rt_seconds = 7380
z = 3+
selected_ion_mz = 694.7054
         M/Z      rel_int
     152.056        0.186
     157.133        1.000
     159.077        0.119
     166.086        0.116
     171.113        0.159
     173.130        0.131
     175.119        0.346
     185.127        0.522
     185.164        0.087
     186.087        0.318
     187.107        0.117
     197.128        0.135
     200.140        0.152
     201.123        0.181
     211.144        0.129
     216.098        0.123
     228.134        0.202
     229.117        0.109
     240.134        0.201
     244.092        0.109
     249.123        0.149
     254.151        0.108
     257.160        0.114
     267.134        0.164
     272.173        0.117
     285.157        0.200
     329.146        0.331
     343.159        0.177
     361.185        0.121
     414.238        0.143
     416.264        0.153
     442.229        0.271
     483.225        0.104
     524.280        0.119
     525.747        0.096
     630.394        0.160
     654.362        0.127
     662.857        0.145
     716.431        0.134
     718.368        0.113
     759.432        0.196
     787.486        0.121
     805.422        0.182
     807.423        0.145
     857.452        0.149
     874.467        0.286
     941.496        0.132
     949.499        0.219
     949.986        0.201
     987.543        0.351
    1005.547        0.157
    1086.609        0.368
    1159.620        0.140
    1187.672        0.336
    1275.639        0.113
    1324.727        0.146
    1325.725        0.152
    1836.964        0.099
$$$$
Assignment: ALGQVSAMHTVIDETIAAVR (confidence 99%)
PTMs: none
Theoretical neutral mass: 2081.0939 Da
Mass error: +0.2 ppm
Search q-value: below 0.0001
From protein: Sensor kinase (Sensor kinase, two-component system) (Rmet_4515, Q1LEP6)
Order taken from the database: A1-L2, G3-V5, S6-M8, T15-I16, A17-V19
Fragment annotation:
y1+: 175.119
y4+: 416.264
y6+: 630.394
y7+: 759.432
y8+: 874.467
y9+: 987.543
y10+: 1086.609
y11+: 1187.672
y12+: 1324.727
y12++: 662.857
y15++: 807.423
y18++: 949.499
b2+: 185.127
y2-NH3+: 257.160
y8-NH3+: 857.452
y12-NH3++: 654.362
a2+: 157.133
int(SA): 159.077
int(LG): 171.113
int(TV-CO): 173.130
int(GQ): 186.087
int(VS): 187.107
int(QV-CO): 200.140
int(TV): 201.123
int(QV): 228.134
int(ID): 229.117
int(GQV): 285.157
y12+ 13C: 1325.725

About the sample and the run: The sample comes from Cupriavidus metallidurans CH34. The sample: medium: Tris-buffered mineral salt medium with sodium gluconate. Peptides were generated by digestion with trypsin. MS/MS on Orbitrap Exploris 480, fragmentation by HCD.